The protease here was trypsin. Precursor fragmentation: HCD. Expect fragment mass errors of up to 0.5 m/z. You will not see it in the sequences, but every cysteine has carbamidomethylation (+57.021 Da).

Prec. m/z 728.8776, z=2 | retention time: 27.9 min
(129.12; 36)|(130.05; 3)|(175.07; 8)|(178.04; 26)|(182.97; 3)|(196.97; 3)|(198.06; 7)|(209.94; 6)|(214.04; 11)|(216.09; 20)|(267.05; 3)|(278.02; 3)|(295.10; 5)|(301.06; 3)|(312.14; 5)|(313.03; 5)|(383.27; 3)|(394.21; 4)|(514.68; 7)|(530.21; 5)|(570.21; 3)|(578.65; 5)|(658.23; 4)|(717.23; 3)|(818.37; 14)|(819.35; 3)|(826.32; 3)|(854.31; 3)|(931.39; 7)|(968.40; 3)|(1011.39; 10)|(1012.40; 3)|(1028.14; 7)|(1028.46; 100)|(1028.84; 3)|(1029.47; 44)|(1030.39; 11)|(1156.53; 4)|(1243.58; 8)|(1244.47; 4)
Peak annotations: y(1) +R (175.07); y(2) +H (312.14); y(3) +A (383.27); y(4) +F (530.21); y(5) +Q (658.23); y(6) +C (818.37); y(7) +I (931.39); y(8) +P (1028.46); y(8) 2+ (514.68); y(9) +K (1156.53); y(10) +S (1243.58); b(2) +VN (214.04); b(3) +S (301.06); y(2)-NH3 (295.10); y(8)-NH3 (1011.39); b(2)-NH3 (196.97); y(6) M+1 (819.35); y(8)-NH3 M+1 (1012.40); y(10) M+1 (1244.47)
Leading candidate: VNSKPICQFAHR (high)
Mods: only the fixed ones
Molecular formula: C63H101N21O17S
Theoretical neutral mass: 1455.7405 Da
Error: +0.1 ppm
Bond coverage: 10 of 11
Precursor neutral mass: 1455.741 Da
Residues the ladder does not order: V1-N2